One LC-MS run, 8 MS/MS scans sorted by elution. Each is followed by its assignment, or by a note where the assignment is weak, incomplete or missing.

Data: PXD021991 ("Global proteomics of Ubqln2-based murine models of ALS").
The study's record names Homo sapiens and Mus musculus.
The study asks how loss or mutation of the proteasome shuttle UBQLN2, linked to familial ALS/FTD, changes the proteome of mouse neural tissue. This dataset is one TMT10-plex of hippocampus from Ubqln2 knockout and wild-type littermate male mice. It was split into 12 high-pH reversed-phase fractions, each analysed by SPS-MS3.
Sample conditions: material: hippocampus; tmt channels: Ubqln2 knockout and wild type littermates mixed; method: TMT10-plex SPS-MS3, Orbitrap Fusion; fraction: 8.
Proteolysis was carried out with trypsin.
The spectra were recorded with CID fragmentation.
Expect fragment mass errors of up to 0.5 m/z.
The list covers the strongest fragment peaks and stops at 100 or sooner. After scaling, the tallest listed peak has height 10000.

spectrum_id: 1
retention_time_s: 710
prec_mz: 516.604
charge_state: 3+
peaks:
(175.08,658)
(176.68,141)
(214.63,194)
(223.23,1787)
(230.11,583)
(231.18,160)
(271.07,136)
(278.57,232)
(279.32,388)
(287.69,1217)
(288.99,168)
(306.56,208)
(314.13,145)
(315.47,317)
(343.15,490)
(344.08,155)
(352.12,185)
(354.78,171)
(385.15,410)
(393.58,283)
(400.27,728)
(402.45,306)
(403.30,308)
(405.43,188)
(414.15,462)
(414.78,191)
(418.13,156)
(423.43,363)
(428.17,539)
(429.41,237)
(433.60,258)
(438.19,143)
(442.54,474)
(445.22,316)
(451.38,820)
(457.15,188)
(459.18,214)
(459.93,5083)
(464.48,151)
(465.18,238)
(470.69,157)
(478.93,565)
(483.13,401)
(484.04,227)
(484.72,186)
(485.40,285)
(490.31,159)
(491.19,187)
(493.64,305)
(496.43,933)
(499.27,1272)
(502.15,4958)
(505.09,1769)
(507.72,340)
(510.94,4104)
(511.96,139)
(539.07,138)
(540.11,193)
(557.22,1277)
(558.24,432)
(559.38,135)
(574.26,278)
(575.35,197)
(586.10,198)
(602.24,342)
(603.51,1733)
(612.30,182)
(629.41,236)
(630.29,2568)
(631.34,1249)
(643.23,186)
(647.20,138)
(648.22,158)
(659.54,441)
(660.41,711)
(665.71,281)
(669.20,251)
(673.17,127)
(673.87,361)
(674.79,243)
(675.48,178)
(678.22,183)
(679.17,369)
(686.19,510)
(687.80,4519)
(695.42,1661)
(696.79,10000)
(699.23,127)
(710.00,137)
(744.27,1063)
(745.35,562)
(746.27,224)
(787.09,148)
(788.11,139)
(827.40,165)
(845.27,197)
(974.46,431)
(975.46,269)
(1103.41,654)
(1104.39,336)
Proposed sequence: (tmt)-IGTENTEENRR, very strong
Elemental formula: C59[13C]4H107N20[15N]O24
Termini: one end was not made by the enzyme
Matched peaks: 459.93 y7^2, 687.80 b10^2, 510.94 precursor-18^3, 630.29 b4, 223.23 y3^2, 603.51 y10^2, 557.22 y4-17, 631.34 b4 13C, 287.69 y4^2, 744.27 b5, 400.27 b2, 175.08 y1, 1103.41 b8, 745.35 b5 13C, 428.17 y3-17, 343.15 b1, 558.24 y4-17 13C, 974.46 b7, 1104.39 b8 13C, 445.22 y3, 574.26 y4, 975.46 b7 13C

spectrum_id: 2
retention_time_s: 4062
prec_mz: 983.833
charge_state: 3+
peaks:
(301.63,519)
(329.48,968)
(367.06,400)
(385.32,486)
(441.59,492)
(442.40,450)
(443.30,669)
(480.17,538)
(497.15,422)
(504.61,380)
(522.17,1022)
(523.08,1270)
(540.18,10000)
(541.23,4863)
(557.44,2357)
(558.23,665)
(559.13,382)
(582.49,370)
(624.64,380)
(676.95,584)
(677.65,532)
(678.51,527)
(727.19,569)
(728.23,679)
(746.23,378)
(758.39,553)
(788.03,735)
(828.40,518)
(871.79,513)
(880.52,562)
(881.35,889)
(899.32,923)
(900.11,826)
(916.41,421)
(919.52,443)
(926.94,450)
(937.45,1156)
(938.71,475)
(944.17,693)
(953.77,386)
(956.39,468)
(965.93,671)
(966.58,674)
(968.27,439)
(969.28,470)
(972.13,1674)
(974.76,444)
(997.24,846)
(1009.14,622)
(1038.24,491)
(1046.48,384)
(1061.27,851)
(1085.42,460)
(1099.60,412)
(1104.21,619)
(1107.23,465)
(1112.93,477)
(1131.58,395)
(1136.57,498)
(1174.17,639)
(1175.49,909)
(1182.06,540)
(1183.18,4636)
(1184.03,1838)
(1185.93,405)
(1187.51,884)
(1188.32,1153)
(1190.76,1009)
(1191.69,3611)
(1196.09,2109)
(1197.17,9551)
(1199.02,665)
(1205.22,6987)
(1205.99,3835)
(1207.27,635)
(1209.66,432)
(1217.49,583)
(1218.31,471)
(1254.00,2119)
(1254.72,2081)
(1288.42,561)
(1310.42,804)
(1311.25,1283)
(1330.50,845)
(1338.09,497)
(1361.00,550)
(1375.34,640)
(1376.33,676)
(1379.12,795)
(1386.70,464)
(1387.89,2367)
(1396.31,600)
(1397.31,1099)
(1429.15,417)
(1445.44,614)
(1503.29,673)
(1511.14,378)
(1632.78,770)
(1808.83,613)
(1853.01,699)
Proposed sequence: (tmt)-VLDGLTAGSSSASQQQQQQQHPPGNR selected as M+1, very strong
Elemental formula: C118[13C]4H199N40[15N]O44
Matched peaks: 540.18 y5, 1205.22 b21^2, 541.23 y5 13C, 1387.89 b25^2, 557.44 b3, 1254.00 y24^2 or b22^2, 1196.09 b21-18^2, 899.32 b7, 881.35 b7-18, 1187.51 y23-18^2, 1061.27 y20^2 or y9, 997.24 y18^2, 1330.50 b24^2, 1310.42 y25^2, 443.30 y4, 880.52 b16^2, 828.40 b6, 1136.57 b20^2, 916.41 y8-17

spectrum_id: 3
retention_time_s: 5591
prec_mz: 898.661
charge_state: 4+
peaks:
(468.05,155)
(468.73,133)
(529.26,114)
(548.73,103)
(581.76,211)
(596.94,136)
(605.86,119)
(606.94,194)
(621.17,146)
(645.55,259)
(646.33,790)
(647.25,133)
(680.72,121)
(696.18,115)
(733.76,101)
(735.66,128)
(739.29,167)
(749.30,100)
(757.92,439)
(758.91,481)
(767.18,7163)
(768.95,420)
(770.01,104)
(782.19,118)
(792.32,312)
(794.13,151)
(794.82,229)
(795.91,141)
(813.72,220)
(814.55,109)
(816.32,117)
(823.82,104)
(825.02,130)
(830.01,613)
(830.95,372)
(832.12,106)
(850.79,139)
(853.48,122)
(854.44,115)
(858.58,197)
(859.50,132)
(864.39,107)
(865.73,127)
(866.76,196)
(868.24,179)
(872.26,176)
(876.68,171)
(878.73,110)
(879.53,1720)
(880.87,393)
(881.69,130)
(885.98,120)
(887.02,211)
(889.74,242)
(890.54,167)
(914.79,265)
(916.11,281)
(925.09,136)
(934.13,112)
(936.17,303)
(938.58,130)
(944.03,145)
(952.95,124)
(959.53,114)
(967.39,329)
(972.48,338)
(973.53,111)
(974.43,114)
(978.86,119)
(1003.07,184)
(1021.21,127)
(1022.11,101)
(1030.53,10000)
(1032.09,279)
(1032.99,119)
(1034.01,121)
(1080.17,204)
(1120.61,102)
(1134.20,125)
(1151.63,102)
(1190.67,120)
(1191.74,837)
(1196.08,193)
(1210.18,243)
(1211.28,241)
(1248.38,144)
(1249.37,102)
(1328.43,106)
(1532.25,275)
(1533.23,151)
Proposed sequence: (tmt)-TVVPGDHLLEPEAAGGGGGDPPQGGC(cam)GSGGGGGGC(cam)DR selected as M+1, weak / (tmt)-TVVPGDHLLEPEAAGGGGGDPPQ(deam)GGC(cam)GSGGGGGGC(cam)DR, weak
The extra dalton could be deamidation or an isotope peak.
Matched peaks under the best match: 767.18 y17^2, 879.53 y10, 830.01 b14^2, 758.91 b12^2, 972.48 b19^2, 792.32 y9, 936.17 y11, 1210.18 y14, 887.02 b16^2

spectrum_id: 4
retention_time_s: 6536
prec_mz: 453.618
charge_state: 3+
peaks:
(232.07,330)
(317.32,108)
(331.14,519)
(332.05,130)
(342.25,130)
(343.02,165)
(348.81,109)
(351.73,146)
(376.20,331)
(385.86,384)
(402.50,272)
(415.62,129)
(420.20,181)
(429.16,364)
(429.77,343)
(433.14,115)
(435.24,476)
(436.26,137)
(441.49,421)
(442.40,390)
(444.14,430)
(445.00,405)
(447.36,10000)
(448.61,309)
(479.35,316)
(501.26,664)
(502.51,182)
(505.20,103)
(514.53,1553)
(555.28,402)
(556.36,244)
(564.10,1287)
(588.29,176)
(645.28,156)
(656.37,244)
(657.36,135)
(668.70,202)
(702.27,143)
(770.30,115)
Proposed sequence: (tmt)-ILVTGGSGLVGR selected as M+1, very strong
Elemental formula: C57[13C]4H109N16[15N]O17
Matched peaks: 447.36 precursor-18^3, 514.53 b9^2, 564.10 b10^2, 501.26 y5, 331.14 y3, 444.14 y4, 385.86 b6^2, 429.16 b7^2, 232.07 y2, 656.37 b4, 588.29 y6, 645.28 y7, 657.36 b4 13C

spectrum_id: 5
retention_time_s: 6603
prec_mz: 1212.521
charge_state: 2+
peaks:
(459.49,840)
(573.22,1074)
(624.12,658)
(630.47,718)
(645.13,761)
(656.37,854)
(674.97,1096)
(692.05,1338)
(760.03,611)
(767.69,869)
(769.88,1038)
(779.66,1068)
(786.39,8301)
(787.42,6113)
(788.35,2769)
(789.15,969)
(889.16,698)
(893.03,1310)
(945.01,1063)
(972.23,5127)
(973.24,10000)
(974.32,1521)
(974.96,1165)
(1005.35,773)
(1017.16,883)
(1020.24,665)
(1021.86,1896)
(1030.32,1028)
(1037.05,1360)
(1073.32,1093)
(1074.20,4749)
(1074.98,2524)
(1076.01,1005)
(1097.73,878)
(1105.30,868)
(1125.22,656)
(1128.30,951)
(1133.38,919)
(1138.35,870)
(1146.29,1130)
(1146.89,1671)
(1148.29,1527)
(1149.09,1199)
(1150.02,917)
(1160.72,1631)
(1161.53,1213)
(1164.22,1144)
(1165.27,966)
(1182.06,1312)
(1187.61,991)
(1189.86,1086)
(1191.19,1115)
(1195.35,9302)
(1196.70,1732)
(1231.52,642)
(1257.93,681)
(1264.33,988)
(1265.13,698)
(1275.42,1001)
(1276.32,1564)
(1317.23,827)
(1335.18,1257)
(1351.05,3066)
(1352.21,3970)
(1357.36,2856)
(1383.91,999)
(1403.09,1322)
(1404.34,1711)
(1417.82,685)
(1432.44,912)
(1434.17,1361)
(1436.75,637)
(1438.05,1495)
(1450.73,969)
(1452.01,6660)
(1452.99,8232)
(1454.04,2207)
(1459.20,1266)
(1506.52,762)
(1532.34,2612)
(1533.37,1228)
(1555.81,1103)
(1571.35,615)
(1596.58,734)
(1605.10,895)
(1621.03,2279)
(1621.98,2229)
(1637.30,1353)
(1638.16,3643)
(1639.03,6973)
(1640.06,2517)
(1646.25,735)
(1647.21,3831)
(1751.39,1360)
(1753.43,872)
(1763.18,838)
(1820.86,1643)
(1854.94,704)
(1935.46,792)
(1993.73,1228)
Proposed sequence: (tmt)-DN(deam)LTLWTSDQQDDDGGEGNN, weak / (tmt)-DNLTLWTSDQ(deam)QDDDGGEGNN, very weak
The site of the modification is ambiguous.
Matched peaks under the best match: 973.24 b6, 1074.20 b7, 1532.34 b11, 1404.34 b10, 1276.32 b9, 1148.29 y11, 974.32 b6 13C, 1434.17 y14-17, 1637.30 y15, 1533.37 b11 13C, 1149.09 y11 13C, 573.22 b3, 1133.38 a8, 645.13 y7-17, 1020.24 y10, 760.03 y8-17

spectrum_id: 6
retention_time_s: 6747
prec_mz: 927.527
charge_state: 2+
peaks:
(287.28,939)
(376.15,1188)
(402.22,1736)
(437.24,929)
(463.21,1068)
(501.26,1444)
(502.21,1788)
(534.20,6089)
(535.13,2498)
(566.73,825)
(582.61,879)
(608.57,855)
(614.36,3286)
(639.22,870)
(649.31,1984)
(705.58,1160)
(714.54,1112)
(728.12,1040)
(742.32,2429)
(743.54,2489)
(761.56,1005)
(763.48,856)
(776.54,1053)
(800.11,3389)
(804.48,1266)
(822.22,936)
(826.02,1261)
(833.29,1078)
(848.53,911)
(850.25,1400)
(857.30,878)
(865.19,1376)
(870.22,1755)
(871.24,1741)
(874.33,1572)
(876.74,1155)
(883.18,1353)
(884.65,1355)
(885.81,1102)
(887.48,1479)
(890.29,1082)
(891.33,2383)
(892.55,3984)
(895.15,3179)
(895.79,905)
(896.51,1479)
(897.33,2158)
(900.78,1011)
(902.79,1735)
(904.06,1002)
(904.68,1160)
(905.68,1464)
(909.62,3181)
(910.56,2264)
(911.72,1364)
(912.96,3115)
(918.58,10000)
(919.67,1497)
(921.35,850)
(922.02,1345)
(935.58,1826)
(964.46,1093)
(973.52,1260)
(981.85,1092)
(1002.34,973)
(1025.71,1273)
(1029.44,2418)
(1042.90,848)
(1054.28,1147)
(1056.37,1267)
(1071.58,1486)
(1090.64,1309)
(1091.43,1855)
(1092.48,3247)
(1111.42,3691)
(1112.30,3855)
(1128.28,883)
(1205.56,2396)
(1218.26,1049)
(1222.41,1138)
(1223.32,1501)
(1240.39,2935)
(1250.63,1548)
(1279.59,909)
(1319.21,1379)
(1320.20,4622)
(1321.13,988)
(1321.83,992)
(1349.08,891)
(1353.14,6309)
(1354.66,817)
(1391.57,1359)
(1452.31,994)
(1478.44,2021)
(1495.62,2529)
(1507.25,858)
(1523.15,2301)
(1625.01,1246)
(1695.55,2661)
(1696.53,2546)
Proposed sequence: (tmt)-TAVLQGYEIDASK(tmt) selected as M+1, strong / (tmt)-TAVLQ(deam)GYEIDASK(tmt), very weak
The extra dalton could be deamidation or an isotope peak.
Elemental formula: C77[13C]8H139N17[15N]2O26
Matched peaks under the best match: 534.20 y3, 1111.42 y8, 614.36 b4, 535.13 y3 13C, 742.32 b5, 891.33 y6, 649.31 y4, 1091.43 b8, 402.22 b2, 501.26 b3, 376.15 y1, 1054.28 y7, 463.21 y2

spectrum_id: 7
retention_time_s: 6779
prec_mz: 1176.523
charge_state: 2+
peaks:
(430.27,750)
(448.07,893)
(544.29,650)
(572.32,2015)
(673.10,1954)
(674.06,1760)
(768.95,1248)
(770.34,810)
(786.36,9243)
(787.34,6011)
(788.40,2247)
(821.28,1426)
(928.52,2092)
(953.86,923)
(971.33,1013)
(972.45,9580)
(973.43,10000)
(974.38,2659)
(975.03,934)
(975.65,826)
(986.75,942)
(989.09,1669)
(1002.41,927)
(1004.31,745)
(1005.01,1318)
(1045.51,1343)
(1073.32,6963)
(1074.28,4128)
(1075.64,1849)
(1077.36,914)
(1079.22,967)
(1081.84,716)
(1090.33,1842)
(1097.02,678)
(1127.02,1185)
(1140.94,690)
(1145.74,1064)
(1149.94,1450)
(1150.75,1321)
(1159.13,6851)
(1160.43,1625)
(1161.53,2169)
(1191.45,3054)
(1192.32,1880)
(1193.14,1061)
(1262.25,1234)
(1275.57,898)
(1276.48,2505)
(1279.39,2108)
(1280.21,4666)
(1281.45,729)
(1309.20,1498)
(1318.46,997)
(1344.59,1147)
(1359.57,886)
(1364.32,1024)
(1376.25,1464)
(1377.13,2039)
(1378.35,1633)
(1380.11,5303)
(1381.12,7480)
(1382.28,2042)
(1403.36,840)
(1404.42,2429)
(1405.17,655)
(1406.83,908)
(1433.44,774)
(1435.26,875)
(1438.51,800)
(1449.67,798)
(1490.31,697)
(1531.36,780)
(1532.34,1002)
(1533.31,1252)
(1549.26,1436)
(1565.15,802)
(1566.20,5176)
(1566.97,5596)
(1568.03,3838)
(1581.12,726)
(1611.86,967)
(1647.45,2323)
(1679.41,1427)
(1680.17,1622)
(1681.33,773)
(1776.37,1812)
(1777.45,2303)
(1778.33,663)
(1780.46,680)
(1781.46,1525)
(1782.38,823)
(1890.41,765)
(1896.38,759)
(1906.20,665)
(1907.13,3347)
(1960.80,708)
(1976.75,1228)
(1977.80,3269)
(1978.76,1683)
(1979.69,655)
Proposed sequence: (tmt)-DNLTLWTSDQ(deam)QDEEAGEGN, weak / (tmt)-DNLTLWTSDQQ(deam)DEEAGEGN, weak
The site of the modification is ambiguous.
Matched peaks under the best match: 972.45 b6, 786.36 b5, 1073.32 b7, 787.34 b5 13C, 1380.11 y13, 1566.20 y14, 1074.28 b7 13C, 1404.42 b10, 1647.45 b12, 1279.39 y12, 572.32 b3, 673.10 b4, 1160.43 b8, 1549.26 y14-17, 1679.41 y15, 1262.25 y12-17, 1976.75 b15, 1532.34 b11, 1077.36 y10, 1275.57 b9, 1780.46 y16, 544.29 a3

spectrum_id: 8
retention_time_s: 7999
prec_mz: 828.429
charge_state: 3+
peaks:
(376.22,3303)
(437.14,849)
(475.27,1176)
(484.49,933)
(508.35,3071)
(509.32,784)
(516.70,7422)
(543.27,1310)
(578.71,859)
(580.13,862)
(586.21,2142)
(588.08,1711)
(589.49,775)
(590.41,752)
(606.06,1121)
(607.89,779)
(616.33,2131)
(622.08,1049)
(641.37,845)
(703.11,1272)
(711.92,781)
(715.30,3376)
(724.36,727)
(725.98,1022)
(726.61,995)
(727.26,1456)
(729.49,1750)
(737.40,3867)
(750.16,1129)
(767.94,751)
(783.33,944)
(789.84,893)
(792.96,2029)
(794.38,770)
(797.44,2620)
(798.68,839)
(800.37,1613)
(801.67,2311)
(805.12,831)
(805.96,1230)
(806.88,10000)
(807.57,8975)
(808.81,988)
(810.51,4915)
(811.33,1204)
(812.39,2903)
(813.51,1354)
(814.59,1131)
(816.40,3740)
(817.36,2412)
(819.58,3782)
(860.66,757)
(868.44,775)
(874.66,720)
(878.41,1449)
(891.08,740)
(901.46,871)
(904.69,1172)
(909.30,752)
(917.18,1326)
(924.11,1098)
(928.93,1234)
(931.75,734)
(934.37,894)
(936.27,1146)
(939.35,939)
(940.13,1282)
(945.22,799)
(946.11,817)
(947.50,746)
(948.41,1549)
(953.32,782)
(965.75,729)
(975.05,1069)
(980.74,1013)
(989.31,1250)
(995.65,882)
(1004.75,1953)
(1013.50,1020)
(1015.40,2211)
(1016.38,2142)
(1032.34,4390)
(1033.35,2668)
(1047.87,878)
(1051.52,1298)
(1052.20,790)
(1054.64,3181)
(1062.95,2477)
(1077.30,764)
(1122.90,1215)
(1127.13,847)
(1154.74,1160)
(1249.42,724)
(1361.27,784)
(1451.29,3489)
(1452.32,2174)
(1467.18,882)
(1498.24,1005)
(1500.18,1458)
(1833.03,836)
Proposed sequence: (tmt)-SVAEITNAC(cam)FEPANQM(ox)VK(tmt), strong
Elemental formula: C101[13C]8H177N25[15N]2O34S2
Termini: one end was not made by the enzyme
Matched peaks: 516.70 y7^2, 810.51 b13^2, 1032.34 y7, 376.22 y1, 1054.64 b17^2, 508.35 b8^2, 812.39 b6-18, 1033.35 y7 13C, 1015.40 b8, 616.33 b4, 1004.75 b16^2, 729.49 b5, 588.08 b9^2 or a4, 813.51 b6-18 13C, 475.27 y2, 750.16 y4, 622.08 y3, 934.37 y14^2